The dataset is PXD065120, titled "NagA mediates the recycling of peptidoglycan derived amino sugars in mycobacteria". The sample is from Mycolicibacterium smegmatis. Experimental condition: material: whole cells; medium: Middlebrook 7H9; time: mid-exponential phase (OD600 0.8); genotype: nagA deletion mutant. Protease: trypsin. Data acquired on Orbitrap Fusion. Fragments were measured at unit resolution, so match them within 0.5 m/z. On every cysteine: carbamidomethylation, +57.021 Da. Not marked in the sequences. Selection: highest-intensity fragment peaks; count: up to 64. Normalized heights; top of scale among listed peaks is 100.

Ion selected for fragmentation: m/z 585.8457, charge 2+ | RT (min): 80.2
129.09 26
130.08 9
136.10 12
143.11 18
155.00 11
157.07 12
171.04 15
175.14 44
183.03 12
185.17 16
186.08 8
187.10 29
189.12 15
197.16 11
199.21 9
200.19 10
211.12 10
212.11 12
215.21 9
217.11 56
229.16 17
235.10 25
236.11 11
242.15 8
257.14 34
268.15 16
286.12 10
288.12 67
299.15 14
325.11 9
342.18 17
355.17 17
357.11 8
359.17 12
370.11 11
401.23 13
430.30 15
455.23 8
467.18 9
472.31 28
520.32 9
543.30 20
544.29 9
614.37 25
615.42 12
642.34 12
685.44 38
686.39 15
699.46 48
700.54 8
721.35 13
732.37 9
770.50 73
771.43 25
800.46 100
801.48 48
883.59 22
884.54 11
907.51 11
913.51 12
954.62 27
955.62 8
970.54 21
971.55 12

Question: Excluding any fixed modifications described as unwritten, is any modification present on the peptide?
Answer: Nope.

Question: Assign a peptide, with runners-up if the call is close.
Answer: {"TDALANIALLR": "99%"}

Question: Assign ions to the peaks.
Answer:
* 175.14 = y1
* 472.31 = y4
* 699.46 = y6
* 770.50 = y7
* 883.59 = y8
* 954.62 = y9
* 217.11 = b2
* 189.12 = a2
* 288.12 = b3 or y2
* 401.23 = b4 or y3
* 700.54 = y6 isotope
* 771.43 = y7 isotope
* 884.54 = y8 isotope
* 955.62 = y9 isotope

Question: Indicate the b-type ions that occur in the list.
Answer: b2.